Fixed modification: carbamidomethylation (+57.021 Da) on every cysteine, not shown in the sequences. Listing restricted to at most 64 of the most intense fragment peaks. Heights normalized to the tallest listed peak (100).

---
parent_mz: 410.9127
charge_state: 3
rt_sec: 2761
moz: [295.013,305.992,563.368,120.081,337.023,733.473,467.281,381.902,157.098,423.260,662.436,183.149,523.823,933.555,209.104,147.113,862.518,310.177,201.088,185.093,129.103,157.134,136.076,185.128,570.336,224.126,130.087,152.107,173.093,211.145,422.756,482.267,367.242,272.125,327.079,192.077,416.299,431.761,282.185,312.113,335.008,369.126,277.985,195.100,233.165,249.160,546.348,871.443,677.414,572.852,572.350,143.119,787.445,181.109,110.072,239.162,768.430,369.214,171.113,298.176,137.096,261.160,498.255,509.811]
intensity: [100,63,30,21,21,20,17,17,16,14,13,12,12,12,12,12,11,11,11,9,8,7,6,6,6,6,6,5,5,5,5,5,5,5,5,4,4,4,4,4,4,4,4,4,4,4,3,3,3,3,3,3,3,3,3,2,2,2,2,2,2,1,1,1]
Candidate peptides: {"SPIAEAVFRKL": 0.99}
Mods: none; Calculated mass: 1229.7132 Da; Precursor error: +2.5 ppm; Cleavages seen: 8 of 10; From protein: Low molecular weight phosphotyrosine protein phosphatase (ACP1, P24666); Residues: 20-30; Precursor neutral mass: 1229.716 Da; Order taken from the database: R9-L11
Assignments:
* 120.08 = immonium F
* 157.10 = a2
* 185.09 = b2
* 272.13 = internal-AEA
* 282.19 = y4++
* 298.18 = b3
* 367.24 = y6++
* 369.21 = b4
* 381.90 = y10+++
* 416.30 = y3
* 422.76 = y7-H2O++
* 431.76 = y7++
* 467.28 = y8++
* 498.26 = b5
* 523.82 = y9++
* 563.37 = y4
* 572.35 = y10++
* 572.85 = y10++ isotope
* 662.44 = y5
* 733.47 = y6
* 862.52 = y7
* 933.56 = y8

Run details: The specimen is from Homo sapiens. MS2 fragmentation method: HCD.